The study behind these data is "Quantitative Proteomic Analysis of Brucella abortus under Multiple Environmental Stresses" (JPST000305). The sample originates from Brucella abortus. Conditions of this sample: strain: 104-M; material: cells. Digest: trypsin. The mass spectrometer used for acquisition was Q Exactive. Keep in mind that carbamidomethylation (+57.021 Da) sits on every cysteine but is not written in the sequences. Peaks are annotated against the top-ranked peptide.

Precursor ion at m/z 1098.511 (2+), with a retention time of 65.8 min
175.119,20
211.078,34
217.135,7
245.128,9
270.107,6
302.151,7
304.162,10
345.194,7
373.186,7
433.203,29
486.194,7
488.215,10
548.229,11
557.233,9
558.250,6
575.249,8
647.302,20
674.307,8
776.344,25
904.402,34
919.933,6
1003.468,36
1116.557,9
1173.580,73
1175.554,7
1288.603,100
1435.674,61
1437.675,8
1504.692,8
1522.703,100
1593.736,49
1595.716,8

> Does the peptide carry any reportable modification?
Yes, the peptide has deamidation on N10.

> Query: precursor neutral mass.
Applying (m/z − 1.00728) × 2 yields 2195.007 Da.

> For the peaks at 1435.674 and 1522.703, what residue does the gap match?
The spacing comes out at 87.029. That corresponds to serine (S), residue mass 87.032.

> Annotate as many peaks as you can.
175.119 -> y1+ +R; 304.162 -> y2+ +E; 433.203 -> y3+ +E; 548.229 -> y4+ +D; 647.302 -> y5+ +V; 776.344 -> y6+ +E; 904.402 -> y7+ +Q; 1003.468 -> y8+ +V; 1116.557 -> y9+ +I; 1173.580 -> y10+ +G; 1288.603 -> y11+ +N(+0.98); 1435.674 -> y12+ +F; 1522.703 -> y13+ +S; 1593.736 -> y14+ +A; 674.307 -> b7+; 1504.692 -> y13-H2O+; 1175.554 -> b12-H2O+; 217.135 -> int(PF-CO); 245.128 -> int(PF); 270.107 -> int(DGP); 302.151 -> int(GPF); 373.186 -> int(GPFA)

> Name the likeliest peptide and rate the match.
VSDGPFASFN(+0.98)GIVQEVDEER [near certain]

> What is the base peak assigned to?
The peak at m/z 1522.703 is the ion y13+, which here means the last 13 residues (SFNGIVQEVDEER), charge 1+.